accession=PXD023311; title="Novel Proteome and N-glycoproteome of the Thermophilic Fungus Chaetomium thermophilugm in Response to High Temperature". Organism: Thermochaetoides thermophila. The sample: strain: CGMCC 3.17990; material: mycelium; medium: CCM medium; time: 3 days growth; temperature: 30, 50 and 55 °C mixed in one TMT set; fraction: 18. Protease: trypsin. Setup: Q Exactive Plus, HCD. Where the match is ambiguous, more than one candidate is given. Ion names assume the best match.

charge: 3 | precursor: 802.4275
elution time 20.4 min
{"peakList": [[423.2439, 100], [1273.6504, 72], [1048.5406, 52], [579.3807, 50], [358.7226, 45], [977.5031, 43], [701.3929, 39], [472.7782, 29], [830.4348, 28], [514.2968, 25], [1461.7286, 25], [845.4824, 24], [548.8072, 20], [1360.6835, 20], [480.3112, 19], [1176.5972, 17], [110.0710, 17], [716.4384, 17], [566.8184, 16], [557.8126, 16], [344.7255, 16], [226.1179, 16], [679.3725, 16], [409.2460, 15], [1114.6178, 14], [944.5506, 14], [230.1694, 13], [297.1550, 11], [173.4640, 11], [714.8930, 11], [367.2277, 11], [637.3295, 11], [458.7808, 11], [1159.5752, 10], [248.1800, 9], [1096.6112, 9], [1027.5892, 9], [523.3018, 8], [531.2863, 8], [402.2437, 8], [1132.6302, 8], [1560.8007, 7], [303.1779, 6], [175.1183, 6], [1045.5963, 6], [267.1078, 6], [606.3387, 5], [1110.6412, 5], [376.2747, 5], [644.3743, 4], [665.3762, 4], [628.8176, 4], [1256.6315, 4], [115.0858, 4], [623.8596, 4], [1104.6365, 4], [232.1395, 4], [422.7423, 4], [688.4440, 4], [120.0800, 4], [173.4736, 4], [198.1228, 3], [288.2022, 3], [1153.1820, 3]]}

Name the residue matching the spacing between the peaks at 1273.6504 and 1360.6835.
Observed 87.0331, residue mass 87.0320, matched to serine (S).

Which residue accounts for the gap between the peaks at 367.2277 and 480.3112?
Taking the difference yields 113.0835, in agreement with leucine or isoleucine (L/I), residue mass 113.0841.

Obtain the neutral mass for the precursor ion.
2404.261 Da. Working: subtract the proton mass 1.00728 from the m/z, then multiply by 3.

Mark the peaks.
b5^2 = 423.2439, y12 = 1273.6504, y10 = 1048.5406, b3 = 579.3807, b4^2 = 358.7226, y9 = 977.5031, y7 = 701.3929, b6^2 = 472.7782, y8 = 830.4348, b7-H2O^2 = 514.2968, y14 = 1461.7286, b5 = 845.4824, y13 = 1360.6835, b2 = 480.3112, y11 = 1176.5972, imm(H) = 110.0710, b4 = 716.4384, b8^2 = 566.8184, b8-H2O^2 = 557.8126, int PQ = 226.1179, b10^2 = 679.3725, b8-H2O = 1114.6178, b6 = 944.5506, intact tag = 230.1694, int PQA = 297.1550, b11^2 = 714.8930, b1 = 367.2277, y12^2 = 637.3295, y11-NH3 = 1159.5752, b7-H2O = 1027.5892, b7^2 = 523.3018, y5 = 531.2863, y4 = 402.2437, b8 = 1132.6302, y15 = 1560.8007, y3 = 303.1779, y1 = 175.1183, b7 = 1045.5963, int HE = 267.1078, b9-H2O^2 = 606.3387, y6 = 644.3743, y12-NH3^2 = 628.8176, y12-NH3 = 1256.6315, a8 = 1104.6365, y2 = 232.1395, a4 = 688.4440, imm(F) = 120.0800, int PQ-CO = 198.1228

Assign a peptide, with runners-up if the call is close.
[+229.1629]-HLVHEVTSPQAFEGLEVAGR
Conf.: firm

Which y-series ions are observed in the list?
y1, y2, y3, y4, y5, y6, y7, y8, y9, y10, y11, y12, y13, y14 and y15.